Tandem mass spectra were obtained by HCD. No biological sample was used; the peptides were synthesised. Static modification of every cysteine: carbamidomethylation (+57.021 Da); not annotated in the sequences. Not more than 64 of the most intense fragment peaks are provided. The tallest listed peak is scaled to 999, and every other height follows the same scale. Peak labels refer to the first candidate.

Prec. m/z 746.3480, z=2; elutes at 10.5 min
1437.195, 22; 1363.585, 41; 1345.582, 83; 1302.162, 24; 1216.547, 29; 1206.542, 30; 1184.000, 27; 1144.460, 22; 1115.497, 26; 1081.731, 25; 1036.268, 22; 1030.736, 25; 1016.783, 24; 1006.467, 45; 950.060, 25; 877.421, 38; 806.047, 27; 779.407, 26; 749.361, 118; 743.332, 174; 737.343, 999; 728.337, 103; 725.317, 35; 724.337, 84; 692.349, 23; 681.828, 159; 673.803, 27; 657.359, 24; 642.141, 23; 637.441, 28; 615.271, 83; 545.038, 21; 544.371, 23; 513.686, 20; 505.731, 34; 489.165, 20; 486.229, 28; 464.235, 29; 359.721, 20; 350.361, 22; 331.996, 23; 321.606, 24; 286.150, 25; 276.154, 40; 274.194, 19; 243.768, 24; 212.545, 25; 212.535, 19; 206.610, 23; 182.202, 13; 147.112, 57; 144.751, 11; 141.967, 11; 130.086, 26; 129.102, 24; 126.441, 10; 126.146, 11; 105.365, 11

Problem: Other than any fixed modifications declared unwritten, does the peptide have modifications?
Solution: Nope.

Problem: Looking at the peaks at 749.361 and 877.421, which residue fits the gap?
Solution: For a gap of 128.060, the match is glutamine (Q), with residue mass 128.059.

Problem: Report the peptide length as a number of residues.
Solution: Length: 13 residues.

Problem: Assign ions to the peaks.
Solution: y1 +K at 147.11 | y2 +E at 276.15 | y4 +ST at 464.24 | y7 +PST at 749.36 | y8 +Q at 877.42 | y9 +E at 1006.47 | y11 +AE at 1206.54 | y12^2 +R at 681.83 | b2 +ER at 286.15 | b4 +AE at 486.23 | b5 +E at 615.27 | b6 +Q at 743.33 | b10 at 1115.50 | b11 +T at 1216.55 | b12 +E at 1345.58 | y1-18 at 129.10 | y1-17 at 130.09 | b6-18 at 725.32 | b9-18^2 at 505.73 | precursor-18^2 at 737.34

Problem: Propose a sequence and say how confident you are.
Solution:
#1 ERAEEQPSTSTEK - 99%

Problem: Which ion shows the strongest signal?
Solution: Assignment for m/z 737.343: precursor-18^2, i.e. the whole peptide after loss of water.